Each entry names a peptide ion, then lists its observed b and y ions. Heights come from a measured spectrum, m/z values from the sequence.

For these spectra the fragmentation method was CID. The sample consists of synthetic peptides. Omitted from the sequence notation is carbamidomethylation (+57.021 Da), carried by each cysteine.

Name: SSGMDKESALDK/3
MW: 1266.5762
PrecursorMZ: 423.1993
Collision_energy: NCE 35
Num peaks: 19
147.113 7 y1
175.071 17 b2
262.140 2 y2
267.150 2 y5(2+)
368.153 5 b7(2+)
375.224 7 y3
395.719 4 y7(2+)
411.669 28 b8(2+)
446.261 5 y4
447.187 4 b9(2+)
453.232 8 y8(2+)
478.160 1 b5
518.753 7 y9(2+)
533.293 6 y5
547.263 100 y10(2+)
561.243 2 b11(2+)
590.779 22 y11(2+)
662.336 2 y6
735.298 1 b7

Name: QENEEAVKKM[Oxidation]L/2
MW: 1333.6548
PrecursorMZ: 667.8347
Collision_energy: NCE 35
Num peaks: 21
258.108 12 b2
279.137 21 y2
317.701 2 y5(2+)
407.232 39 y3
482.263 9 y8(2+)
501.194 9 b4
528.770 6 b9(2+)
535.327 52 y4
539.284 98 y9(2+)
602.287 100 b10(2+)
603.805 32 y10(2+)
630.237 12 b5
634.396 42 y5
701.274 10 b6
705.433 35 y6
800.342 15 b7
834.475 30 y7
928.437 6 b8
963.518 9 y8
1056.532 18 b9
1077.561 8 y9

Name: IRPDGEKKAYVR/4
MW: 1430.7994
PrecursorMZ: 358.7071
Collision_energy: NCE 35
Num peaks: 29
135.600 6 b2(2+)
175.119 2 y1
212.799 2 y5(3+)
219.129 2 y3(2+)
241.640 5 b4(2+)
254.648 3 y4(2+)
255.497 1 y6(3+)
270.192 6 b2
274.187 7 y2
298.512 2 y7(3+)
308.847 7 b8(3+)
317.519 100 y8(3+)
332.526 2 b9(3+)
334.672 2 b6(2+)
382.742 11 y6(2+)
388.212 20 y10(3+)
398.719 4 b7(2+)
437.251 7 y3
440.246 24 y11(3+)
447.264 3 y7(2+)
462.767 3 b8(2+)
475.775 15 y8(2+)
482.272 33 b4
498.285 2 b9(2+)
508.288 5 y4
533.288 4 y9(2+)
539.294 2 b5
581.814 2 y10(2+)
636.383 2 y5